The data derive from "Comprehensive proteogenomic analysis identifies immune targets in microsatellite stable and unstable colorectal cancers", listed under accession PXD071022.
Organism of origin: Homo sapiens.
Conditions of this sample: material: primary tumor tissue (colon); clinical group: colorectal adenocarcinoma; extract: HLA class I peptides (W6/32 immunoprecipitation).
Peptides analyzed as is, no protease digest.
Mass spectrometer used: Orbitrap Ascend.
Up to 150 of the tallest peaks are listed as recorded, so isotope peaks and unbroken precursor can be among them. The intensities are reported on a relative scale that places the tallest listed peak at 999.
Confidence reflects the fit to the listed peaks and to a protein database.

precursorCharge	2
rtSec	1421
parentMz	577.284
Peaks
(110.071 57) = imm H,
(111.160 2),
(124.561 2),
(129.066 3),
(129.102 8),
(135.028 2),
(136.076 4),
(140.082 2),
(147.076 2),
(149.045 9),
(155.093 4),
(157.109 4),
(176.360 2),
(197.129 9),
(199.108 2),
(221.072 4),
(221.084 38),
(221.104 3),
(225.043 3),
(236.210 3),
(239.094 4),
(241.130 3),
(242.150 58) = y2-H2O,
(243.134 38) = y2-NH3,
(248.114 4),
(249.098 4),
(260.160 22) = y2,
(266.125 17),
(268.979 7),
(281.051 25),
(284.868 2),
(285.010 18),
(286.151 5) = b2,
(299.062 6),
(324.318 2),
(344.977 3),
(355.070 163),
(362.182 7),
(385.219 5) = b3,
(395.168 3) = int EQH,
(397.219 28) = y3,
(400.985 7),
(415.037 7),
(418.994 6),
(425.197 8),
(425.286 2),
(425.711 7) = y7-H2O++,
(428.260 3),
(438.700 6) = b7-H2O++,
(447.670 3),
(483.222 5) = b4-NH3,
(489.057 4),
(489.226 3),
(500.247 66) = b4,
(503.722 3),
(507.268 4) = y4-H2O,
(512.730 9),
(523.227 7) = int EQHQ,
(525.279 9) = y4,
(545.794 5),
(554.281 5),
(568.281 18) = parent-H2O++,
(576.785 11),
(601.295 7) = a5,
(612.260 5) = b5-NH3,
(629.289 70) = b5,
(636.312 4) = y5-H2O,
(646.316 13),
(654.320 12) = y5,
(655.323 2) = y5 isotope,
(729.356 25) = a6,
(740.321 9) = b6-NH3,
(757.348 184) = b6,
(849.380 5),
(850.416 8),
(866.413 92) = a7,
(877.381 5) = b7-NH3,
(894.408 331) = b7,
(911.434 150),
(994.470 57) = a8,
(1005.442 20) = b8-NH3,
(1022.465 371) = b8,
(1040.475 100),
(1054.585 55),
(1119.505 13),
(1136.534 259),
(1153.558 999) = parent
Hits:
1. REVDEQHQL (prob. 0.99)
Theoretical neutral mass: 1152.5523 Da | Backbone bonds with an ion: 7 of 8 | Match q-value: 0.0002 | From protein: Probable E3 ubiquitin-protein ligase HERC1 (HERC1, Q15751) | Stretches of unproven order: R1-E2